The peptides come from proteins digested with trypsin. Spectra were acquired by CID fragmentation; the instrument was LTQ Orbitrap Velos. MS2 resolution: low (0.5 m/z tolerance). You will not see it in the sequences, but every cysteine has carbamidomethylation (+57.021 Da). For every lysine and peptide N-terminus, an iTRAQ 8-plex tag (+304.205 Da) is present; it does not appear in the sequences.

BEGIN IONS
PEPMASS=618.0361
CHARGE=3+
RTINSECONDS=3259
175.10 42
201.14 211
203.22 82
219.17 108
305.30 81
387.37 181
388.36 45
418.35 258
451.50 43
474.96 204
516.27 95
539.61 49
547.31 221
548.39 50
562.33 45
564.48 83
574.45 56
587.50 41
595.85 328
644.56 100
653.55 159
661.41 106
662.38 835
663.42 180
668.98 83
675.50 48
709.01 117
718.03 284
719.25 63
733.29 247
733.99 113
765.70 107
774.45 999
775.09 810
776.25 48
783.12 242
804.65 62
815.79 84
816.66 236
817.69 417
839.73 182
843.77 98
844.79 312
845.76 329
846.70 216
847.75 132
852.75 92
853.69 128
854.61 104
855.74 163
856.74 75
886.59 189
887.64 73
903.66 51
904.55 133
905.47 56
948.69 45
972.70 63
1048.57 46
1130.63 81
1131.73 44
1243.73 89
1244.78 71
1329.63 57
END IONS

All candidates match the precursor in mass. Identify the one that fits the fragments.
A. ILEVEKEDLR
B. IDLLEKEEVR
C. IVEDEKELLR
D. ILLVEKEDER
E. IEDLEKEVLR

E: IEDLEKEVLR. Matched b and y ion counts: 7 for A, 6 for B, 7 for C, 8 for D and 18 for E.

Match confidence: confident
Ions assigned:
mz,ion
662.38,b3
595.85,y7^2
718.03,y9^2
418.35,b1
733.29,b7^2
783.12,b8^2
547.31,b2
474.96,y5^2
839.73,b9^2
387.37,y3
663.42,b3 13C
653.55,y8^2
904.55,b5
709.01,y9-H2O^2
644.56,y8-H2O^2
516.27,y4
668.98,b6^2
905.47,b5 13C
548.39,b2 13C
539.61,y6^2
948.69,y5
388.36,y3 13C
175.10,y1